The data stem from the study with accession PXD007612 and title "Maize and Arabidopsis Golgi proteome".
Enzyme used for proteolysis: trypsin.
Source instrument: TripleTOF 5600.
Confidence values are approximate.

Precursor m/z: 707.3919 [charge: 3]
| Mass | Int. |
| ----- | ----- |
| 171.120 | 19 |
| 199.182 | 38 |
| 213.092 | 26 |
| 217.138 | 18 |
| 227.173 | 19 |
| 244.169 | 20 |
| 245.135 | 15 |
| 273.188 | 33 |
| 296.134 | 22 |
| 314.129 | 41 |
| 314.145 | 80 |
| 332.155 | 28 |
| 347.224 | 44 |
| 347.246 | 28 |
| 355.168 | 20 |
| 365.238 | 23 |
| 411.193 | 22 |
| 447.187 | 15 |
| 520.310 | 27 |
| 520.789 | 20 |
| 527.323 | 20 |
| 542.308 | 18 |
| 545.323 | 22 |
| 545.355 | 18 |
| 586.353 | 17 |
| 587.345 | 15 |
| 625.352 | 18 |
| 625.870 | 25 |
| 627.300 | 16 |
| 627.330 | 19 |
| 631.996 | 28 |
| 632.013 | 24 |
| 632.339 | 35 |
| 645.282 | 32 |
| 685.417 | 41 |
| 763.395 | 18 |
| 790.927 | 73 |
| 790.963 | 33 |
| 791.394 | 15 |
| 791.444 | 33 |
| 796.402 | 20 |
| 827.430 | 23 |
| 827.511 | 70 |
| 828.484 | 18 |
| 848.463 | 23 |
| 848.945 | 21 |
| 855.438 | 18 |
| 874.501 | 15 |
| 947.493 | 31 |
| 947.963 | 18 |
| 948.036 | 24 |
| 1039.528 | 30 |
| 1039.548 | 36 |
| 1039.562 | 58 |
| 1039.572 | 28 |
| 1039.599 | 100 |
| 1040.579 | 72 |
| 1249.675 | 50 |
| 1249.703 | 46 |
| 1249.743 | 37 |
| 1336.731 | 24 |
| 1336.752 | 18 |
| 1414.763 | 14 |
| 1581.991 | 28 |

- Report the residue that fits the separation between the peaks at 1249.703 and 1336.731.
  Gap 87.028: serine (S), residue mass 87.032.

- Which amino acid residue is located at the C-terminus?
  It is lysine (K).

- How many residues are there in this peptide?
  It has 19 residues.

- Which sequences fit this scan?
  LLPTDPFSPLPDAAVRWPK (prob. 99%)

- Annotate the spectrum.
  a2	199.182
b2	227.173
y2	244.169
int(PFS-H2O)	314.145
int(PFS)	332.155
int(PTDP)	411.193
int(DPFS)	447.187
y4	586.353
y11^2+	625.352
y17^3+	631.996
y17^3+ M+1	632.339
int(PTDPFS)	645.282
y5	685.417
y14^2+	790.927
y7	827.511
y15^2+	848.463
y17^2+	947.493
y9	1039.572
y11	1249.703
y12	1336.731